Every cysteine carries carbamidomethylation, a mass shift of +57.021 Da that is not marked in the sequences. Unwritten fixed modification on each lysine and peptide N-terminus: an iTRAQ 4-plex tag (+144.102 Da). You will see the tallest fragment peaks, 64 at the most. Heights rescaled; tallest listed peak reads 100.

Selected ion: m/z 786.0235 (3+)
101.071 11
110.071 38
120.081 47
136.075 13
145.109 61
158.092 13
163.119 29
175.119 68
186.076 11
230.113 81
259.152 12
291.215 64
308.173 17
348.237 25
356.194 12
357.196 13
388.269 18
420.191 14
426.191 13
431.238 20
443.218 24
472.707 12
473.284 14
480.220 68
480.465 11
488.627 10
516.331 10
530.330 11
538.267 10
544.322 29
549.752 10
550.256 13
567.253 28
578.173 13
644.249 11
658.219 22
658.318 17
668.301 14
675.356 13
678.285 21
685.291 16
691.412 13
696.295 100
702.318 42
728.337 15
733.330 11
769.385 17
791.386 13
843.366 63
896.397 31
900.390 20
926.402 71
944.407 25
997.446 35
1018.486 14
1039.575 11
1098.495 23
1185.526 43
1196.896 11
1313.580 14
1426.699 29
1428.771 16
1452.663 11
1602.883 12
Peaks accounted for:
mz,ion
175.119,y1
443.218,y3
702.318,y5
420.191,y6²⁺
896.397,y7
997.446,y8
1098.495,y9
549.752,y9²⁺
1185.526,y10
1313.580,y11
308.173,b1
480.220,b3
567.253,b4
696.295,b5
843.366,b6
944.407,b7
158.092,y1-NH3
426.191,y3-NH3
685.291,y5-NH3
678.285,b5-H2O
926.402,b7-H2O
668.301,a5
101.071,Q immonium
110.071,H immonium
120.081,F immonium
136.075,Y immonium
145.109,cleaved tag
550.256,y9²⁺ 13C
Candidate peptides:
- YGDSEFTVQSTTGHCVHMR [99%]
Modified residues: only the fixed ones
Chemical formula: C96[13C]3H150N29[15N]O33S2
Calculated monoisotopic mass: 2355.0494 Da
Error: -0.3 ppm
Bonds covered: 15 of 18
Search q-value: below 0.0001
From protein: Heterogeneous nuclear ribonucleoprotein F (Hnrnpf, Q9Z2X1)
Measured neutral mass: 2355.049 Da
Order not shown by the fragments: G2-D3, C15-V16, H17-M18

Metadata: Sample: Mus musculus. Sample conditions: material: sperm; itraq mix: Cmtm4 knockout and wild type. Digested with trypsin. The mass spectrometer used for acquisition was Q Exactive.